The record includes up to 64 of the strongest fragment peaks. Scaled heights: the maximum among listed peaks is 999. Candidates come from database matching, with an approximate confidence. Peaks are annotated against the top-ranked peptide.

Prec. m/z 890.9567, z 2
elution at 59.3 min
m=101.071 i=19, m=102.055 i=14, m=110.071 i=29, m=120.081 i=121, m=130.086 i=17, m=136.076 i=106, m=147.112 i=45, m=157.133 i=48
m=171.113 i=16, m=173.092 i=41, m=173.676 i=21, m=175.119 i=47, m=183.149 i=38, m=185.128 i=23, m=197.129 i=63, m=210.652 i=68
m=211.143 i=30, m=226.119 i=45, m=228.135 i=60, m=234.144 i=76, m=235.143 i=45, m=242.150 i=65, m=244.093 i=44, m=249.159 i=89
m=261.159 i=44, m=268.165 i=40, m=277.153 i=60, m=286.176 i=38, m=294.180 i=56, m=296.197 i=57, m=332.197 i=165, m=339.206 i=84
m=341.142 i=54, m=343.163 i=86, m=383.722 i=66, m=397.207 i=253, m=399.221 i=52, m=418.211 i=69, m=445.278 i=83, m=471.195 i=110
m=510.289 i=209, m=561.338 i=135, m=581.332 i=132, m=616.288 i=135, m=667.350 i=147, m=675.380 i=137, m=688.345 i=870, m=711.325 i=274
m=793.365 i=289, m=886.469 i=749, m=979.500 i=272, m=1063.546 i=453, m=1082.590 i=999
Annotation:
147.112  y1
234.144  y2
397.207  y3
510.289  y4
581.332  y5
886.469  y8
185.128  b2
332.197  b3
130.086  y1-17
1082.590  y10-64
157.133  a2
268.165  int TAL-18
286.176  int TAL
120.081  imm(F)
136.076  imm(Y)
Peptide candidates:
1. ALFMTALM[Oxidation]TGFAIYSK (confidence 0.55)
2. ALFM[Oxidation]TALMTGFAIYSK (confidence 0.45)
Observed mass: 1779.899 Da

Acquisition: Sample from Polytomella sp. SAG 198.80. Conditions of this sample: strain: SAG 198.80; material: cells; medium: HBP medium with butyrate (1 gC/L); time: exponential growth phase. For digestion, trypsin was used. These spectra were measured on Q Exactive HF.